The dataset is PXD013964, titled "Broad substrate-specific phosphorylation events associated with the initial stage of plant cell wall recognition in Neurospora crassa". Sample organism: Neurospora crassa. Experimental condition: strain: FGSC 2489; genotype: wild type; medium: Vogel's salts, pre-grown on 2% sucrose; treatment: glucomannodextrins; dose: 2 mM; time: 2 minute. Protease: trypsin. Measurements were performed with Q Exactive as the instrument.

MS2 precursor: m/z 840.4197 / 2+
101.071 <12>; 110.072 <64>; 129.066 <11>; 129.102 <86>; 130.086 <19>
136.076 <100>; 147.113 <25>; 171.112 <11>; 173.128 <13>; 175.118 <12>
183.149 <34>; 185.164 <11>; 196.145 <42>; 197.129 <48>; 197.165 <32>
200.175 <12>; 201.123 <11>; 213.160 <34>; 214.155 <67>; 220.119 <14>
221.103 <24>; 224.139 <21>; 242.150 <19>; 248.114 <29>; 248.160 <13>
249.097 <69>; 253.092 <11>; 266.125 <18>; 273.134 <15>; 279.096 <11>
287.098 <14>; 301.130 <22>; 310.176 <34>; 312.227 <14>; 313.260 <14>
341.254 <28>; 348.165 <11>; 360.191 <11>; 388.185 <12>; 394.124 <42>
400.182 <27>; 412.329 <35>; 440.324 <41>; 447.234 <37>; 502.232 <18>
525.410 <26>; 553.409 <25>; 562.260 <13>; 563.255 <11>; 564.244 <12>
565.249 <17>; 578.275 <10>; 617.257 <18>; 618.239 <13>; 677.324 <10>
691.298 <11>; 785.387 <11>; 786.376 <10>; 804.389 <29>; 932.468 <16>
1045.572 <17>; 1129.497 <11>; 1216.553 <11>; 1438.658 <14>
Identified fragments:
* 147.11 = y(1)
* 310.18 = y(2)
* 447.23 = y(3)
* 562.26 = y(4)
* 691.30 = y(5)
* 804.39 = y(6)
* 932.47 = y(7)
* 1045.57 = y(8)
* 242.15 = b(2)
* 129.10 = y(1)-H2O
* 130.09 = y(1)-NH3
* 786.38 = y(6)-H2O
* 224.14 = b(2)-H2O
* 388.19 = b(3)-NH3
* 502.23 = b(4)-H2O
* 617.26 = b(5)-H2O
* 618.24 = b(5)-NH3
* 1216.55 = b(10)-NH3
* 677.32 = b(11)-NH3 2+
* 101.07 = a(1)
* 214.16 = a(2)
* 394.12 = YDD internal
* 110.07 = imm H
* 136.08 = imm Y
Top hit: QLYDDLKLEDHYK
Chance of being right: 99%
PTMs: none; Intensity explained: 46%; Bonds covered: 9 of 12; From protein: Farnesyl pyrophosphate synthase (fpp, Q92250); Taxon: Neurospora crassa; Measured neutral mass: 1678.825 Da